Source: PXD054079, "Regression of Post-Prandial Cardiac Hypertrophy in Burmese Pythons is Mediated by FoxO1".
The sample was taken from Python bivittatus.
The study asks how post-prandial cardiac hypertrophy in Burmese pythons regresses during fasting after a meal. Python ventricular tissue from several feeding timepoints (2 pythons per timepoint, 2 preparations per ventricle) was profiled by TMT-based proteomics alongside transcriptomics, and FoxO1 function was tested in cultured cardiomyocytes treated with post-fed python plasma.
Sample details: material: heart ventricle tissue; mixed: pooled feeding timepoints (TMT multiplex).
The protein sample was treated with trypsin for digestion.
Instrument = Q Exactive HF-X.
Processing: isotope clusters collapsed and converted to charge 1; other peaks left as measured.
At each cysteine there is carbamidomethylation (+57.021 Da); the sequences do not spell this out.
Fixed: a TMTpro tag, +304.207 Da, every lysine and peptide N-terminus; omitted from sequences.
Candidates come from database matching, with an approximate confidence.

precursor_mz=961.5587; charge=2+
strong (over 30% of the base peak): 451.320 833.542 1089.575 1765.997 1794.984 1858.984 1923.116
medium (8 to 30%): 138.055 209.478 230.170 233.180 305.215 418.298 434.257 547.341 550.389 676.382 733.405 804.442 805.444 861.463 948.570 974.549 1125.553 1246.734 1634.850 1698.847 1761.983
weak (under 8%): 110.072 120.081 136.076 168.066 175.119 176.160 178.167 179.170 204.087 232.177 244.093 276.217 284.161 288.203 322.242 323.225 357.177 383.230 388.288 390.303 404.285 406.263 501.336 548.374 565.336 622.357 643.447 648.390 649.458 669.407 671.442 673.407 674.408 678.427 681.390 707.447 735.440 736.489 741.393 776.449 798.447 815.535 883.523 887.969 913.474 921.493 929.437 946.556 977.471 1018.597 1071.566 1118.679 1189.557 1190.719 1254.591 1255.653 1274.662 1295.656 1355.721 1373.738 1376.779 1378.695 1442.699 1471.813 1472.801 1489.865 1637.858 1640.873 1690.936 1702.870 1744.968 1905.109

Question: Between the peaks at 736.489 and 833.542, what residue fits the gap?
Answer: Gap: 97.053 | Match: proline (P) | Residue mass: 97.053

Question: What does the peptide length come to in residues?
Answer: A total of 13 residues.

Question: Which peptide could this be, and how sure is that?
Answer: ELEGAGIDPSVVK - 99%

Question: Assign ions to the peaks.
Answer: 284.161: int PSV; 305.215: cleaved tag; 357.177: int AGID; 383.230: int PSVV; 406.263: a1; 434.257: b1; 451.320: y1; 547.341: b2; 550.389: y2; 648.390: a3; 649.458: y3; 676.382: b3; 733.405: b4; 736.489: y4; 776.449: a5; 804.442: b5; 805.444: b5 iso1; 815.535: y5-H2O; 833.542: y5; 861.463: b6; 946.556: a7; 948.570: y6; 974.549: b7; 1071.566: b8-H2O; 1089.575: b8; 1118.679: y8; 1246.734: y10; 1255.653: b10-H2O

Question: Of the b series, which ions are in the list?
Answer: b1, b2, b3, b4, b5, b6, b7 and b8.